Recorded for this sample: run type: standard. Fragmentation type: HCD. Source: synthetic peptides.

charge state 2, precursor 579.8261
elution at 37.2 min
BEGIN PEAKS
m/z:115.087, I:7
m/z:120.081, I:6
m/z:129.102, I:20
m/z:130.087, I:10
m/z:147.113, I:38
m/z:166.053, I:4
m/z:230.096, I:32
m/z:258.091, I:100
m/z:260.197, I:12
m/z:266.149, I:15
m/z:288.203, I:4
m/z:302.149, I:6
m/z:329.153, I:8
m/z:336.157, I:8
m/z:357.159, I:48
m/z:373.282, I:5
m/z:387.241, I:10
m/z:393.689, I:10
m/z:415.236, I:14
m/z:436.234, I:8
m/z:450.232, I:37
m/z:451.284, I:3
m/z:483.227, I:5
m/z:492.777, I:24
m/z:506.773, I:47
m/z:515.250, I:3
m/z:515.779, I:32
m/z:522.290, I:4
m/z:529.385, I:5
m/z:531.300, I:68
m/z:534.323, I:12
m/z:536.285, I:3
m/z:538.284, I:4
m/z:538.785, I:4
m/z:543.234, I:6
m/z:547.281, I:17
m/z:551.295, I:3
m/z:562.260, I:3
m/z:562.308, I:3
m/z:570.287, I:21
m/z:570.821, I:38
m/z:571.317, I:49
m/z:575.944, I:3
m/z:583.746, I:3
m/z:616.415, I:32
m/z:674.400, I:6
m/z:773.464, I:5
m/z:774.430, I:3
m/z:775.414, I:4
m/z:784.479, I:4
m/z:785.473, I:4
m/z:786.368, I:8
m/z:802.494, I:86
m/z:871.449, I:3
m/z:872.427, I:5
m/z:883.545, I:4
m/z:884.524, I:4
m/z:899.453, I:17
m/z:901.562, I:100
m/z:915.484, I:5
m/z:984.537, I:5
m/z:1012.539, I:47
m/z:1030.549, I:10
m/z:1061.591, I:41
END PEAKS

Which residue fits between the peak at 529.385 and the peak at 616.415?
The residue matching the gap of 87.030 is serine (S), residue mass 87.032.

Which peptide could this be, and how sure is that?
  PC[Carbamidomethyl]VWSRLLK | almost certain

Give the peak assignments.
y1-H2O+ at 129.102; y1-NH3+ at 130.087; y1+ at 147.113; a2+ at 230.096; b2+ at 258.091; y2+ at 260.197; b3+ at 357.159; y3+ at 373.282; b6++ at 393.689; b7++ at 450.232; y7++ at 451.284; b8++ at 506.773; y8-H2O++ at 522.290; y4+ at 529.385; y8++ at 531.300; b4+ at 543.234; precursor-H2O++ at 570.821; precursor-NH3++ at 571.317; y5+ at 616.415; y6-H2O+ at 784.479; y6-NH3+ at 785.473; b6+ at 786.368; y6+ at 802.494; y7-H2O+ at 883.545; b7+ at 899.453; y7+ at 901.562; b8+ at 1012.539; y8+ at 1061.591